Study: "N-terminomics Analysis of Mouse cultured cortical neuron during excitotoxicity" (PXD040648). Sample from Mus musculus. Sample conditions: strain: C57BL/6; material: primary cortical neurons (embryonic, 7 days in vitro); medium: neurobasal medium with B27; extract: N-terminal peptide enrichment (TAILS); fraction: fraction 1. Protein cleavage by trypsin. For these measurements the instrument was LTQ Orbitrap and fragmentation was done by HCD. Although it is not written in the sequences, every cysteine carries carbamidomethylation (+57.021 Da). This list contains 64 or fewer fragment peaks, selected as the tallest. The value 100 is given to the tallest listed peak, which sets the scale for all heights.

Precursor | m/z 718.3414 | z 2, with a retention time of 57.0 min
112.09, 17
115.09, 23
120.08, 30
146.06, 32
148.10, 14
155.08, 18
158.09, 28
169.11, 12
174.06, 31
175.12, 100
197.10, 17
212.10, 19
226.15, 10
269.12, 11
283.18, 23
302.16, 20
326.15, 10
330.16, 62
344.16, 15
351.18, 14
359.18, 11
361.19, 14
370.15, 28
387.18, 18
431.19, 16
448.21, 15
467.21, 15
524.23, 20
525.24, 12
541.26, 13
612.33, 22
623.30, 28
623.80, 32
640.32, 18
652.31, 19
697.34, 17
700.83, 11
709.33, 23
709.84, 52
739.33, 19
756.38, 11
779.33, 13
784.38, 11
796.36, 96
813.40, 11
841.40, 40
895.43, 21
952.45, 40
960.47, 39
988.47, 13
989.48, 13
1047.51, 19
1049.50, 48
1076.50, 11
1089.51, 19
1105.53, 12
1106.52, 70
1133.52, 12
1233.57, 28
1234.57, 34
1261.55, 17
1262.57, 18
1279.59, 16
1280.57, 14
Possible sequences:
1. (ac)-MRGPGVGSGFSGER: 0.99
Modified residues: acetylation on the N-terminus; Precursor error: +0.6 ppm; Bonds covered: 12 of 13; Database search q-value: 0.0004; Protein's organism: Mus musculus; Order not shown by the fragments: G12-E13
Assigned peaks: y1 at 175.12, y8 at 796.36, y12 at 1106.52, b2 at 330.16, y11 at 1049.50, b9 at 841.40, y10 at 952.45, a10 at 960.47, a13 M+1 at 1234.57, a1 at 146.06, b1 at 174.06, immonium F at 120.08, y1-NH3 at 158.09, a13 at 1233.57, b6-NH3 at 623.30, b3-NH3 at 370.15, p-H2O++ at 709.33, a6 at 612.33, y9 at 895.43, a2 at 302.16, b5-NH3 at 524.23, y7 at 739.33, GPG internal at 212.10, y6 at 652.31, GP internal at 155.08, b3 at 387.18, b6 at 640.32, b13 at 1261.55, immonium R-NH3 at 112.09, y4-NH3 at 431.19, b4-NH3 at 467.21, y3-NH3 at 344.16, y4 at 448.21, y3 at 361.19, b10 M+1 at 989.48, b5 at 541.26, y8-NH3 at 779.33, b10 at 988.47, a3 at 359.18, a9 at 813.40, b8 at 784.38, a8 at 756.38